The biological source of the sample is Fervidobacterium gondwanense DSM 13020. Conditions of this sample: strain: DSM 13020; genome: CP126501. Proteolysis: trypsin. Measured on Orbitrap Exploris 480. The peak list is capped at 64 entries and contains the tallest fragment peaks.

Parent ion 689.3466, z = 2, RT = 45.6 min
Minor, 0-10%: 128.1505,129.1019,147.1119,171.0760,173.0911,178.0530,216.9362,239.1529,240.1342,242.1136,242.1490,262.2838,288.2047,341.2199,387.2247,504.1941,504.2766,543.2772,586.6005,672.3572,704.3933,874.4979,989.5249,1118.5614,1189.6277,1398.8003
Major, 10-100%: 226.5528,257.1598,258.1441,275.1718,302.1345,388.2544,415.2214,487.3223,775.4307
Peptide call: STAEDVATVSEIR
Probability correct: 99%
Modified residues: none
Molecular formula: C56H96N16O24
Calculated mass: 1376.6783 Da
Error: +0.2 ppm
Intensity explained: 16%
Bond coverage: 7 of 12
Source protein: Cellobiose phosphorylase (SAMN02745226_00450, A0A1M7S434)
Organism: Fervidobacterium gondwanense
Neutral mass: 1376.679 Da
Assignments:
- 171.0760: b(2)-H2O
- 242.1136: b(3)-H2O
- 288.2047: y(2)
- 504.1941: b(5)
- 504.2766: y(4)
- 704.3933: y(6)
- 775.4307: y(7)
- 874.4979: y(8)
- 989.5249: y(9)
- 1118.5614: y(10)